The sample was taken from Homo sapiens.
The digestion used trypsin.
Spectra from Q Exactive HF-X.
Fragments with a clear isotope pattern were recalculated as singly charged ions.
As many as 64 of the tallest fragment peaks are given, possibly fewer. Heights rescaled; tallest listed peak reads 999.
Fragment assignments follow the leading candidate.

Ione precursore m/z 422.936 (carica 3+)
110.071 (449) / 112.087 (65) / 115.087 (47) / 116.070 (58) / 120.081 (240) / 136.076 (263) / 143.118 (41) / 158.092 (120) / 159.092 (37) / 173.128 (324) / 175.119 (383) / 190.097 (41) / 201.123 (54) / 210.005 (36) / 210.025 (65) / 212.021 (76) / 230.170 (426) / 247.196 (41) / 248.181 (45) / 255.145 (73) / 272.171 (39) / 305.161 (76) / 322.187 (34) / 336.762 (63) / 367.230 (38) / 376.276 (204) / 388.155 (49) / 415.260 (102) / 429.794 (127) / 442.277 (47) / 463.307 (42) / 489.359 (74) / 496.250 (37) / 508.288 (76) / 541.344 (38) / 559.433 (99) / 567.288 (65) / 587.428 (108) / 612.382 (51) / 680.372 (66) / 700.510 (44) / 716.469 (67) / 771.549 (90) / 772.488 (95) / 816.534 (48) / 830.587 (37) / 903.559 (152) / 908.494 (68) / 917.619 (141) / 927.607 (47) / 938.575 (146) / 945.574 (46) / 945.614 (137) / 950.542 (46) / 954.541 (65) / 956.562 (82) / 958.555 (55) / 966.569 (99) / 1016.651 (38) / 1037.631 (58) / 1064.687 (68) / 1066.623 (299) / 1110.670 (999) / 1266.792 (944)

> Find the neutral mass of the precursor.
Mass (neutral) 1265.786 Da, computed as (m/z − 1.00728) × 3.

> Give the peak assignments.
y1 (175.119); y2 (322.187); y4 (496.250); y5 (567.288); y6 (680.372); b1 (587.428); b2 (700.510); b3 (771.549); b4²⁺ (429.794); b5 (945.614); y1-NH3 (158.092); y2-NH3 (305.161); b5-H2O (927.607); a1 (559.433); a5 (917.619); precursor (1266.792); imm R-NH3 (112.087); imm F (120.081); intact tag (230.170)

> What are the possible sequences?
- [+229.1629]-K[+229.1629]IASSFR 99%